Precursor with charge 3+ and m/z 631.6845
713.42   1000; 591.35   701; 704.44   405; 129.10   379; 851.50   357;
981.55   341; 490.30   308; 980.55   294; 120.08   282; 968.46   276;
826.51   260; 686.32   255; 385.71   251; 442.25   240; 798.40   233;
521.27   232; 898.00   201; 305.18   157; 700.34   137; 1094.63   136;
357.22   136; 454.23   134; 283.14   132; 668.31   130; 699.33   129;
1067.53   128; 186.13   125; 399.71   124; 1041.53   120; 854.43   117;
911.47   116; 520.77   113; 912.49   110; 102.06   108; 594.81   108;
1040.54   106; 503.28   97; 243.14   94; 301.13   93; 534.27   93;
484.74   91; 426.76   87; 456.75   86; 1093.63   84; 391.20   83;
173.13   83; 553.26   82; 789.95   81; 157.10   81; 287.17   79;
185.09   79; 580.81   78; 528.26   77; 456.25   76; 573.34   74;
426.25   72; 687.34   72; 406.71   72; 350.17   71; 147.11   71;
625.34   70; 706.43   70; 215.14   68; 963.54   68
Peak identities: E immonium 102.06 | y1-18 129.10 | y1 147.11 | int. PAN 283.14 | b2 301.13 | y6^2 357.22 | int. PLNE 454.23 | b9^2 484.74 | y4 503.28 | b4 528.26 | b10^2 534.27 | b6-18 668.31 | b6 686.32 | y6 713.42 | y7 826.51 | b9 968.46 | b10 1067.53 | y10-17 1093.63
Assignment: YHNLGTPANVLPLNELK
Certainty: firm, 99%
Mods: none; Elemental formula: C86H137N23O25; Monoisotopic mass: 1892.0156 Da; Precursor error: +8.5 ppm; Backbone bonds with an ion: 8 of 16; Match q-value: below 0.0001; Observed mass: 1892.032 Da
Likely interfering peptide: PSEKEQVLEFLTGKTGK [z=3] - b2 185.09 | y3 305.18 | y5 490.30 | y6 591.35 | b6 699.33 | y7 704.44 | b7 798.40 | y8 851.50 | y9 980.55

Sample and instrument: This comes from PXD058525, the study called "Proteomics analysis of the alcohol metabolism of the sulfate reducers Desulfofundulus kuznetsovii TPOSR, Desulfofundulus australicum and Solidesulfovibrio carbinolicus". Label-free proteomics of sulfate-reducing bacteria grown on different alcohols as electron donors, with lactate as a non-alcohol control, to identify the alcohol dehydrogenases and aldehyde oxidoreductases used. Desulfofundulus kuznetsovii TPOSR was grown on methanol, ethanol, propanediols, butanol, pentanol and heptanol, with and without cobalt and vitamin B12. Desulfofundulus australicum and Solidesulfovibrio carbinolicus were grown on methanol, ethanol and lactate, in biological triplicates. Conditions of this sample: material: cells; genotype: wild type; treatment: electron donor: ethanol; dose: 20 mM; medium: sulfate basal medium with cobalt and vitamin B12; time: mid-exponential phase. For digestion, trypsin was used. These are HCD spectra acquired on Orbitrap Exploris 480.